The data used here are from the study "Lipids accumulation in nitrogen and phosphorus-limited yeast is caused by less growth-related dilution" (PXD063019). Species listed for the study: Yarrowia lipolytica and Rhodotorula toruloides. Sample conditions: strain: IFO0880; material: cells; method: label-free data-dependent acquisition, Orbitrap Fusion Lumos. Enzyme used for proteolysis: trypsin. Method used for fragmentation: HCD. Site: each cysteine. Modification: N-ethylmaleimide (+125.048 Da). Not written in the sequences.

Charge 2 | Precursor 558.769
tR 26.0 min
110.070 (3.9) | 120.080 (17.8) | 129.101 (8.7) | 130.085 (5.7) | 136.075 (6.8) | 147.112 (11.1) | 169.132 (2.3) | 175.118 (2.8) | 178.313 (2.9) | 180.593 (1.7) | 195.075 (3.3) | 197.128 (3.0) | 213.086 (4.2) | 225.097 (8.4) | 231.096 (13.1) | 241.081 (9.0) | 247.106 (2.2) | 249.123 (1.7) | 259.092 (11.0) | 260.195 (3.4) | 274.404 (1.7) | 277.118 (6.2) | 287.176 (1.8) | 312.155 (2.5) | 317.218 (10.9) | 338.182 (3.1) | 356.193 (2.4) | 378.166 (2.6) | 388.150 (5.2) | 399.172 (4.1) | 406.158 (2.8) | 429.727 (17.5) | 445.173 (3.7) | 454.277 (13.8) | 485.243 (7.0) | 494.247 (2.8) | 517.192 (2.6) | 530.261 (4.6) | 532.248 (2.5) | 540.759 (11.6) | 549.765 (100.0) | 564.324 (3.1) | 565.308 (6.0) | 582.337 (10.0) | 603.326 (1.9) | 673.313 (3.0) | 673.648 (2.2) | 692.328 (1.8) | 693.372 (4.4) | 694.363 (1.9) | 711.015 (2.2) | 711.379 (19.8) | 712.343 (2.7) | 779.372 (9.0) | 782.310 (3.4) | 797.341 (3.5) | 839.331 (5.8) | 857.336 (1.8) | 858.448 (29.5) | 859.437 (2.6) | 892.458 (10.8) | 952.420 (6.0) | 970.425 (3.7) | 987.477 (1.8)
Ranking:
* EEFEQHGLK (confidence 0.99)
Mods: none
Elemental formula: C49H73N13O17
Intensity explained: 75%
Backbone bonds with an ion: 8 of 8
Order not fixed by the main ion series: none
Peak assignments: {"Imm-H": 110.070, "Imm-F": 120.080, "y1-H2O": 129.101, "y1-NH3": 130.085, "y1": 147.112, "a2": 231.096, "b2-H2O": 241.081, "int. EF-CO": 249.123, "b2": 259.092, "y2": 260.195, "int. EF": 277.118, "y3": 317.218, "y6++": 356.193, "a3": 378.166, "b3-H2O": 388.150, "b3": 406.158, "y7++": 429.727, "y4": 454.277, "y8-H2O++": 485.243, "y8++": 494.247, "b4-H2O": 517.192, "prec-H2O++": 549.765, "y5-NH3": 565.308, "y5": 582.337, "y6-H2O": 693.372, "y6-NH3": 694.363, "y6": 711.379, "b6-H2O": 782.310, "b7-H2O": 839.331, "b7": 857.336, "y7": 858.448, "b8-H2O": 952.420, "b8": 970.425, "y8": 987.477}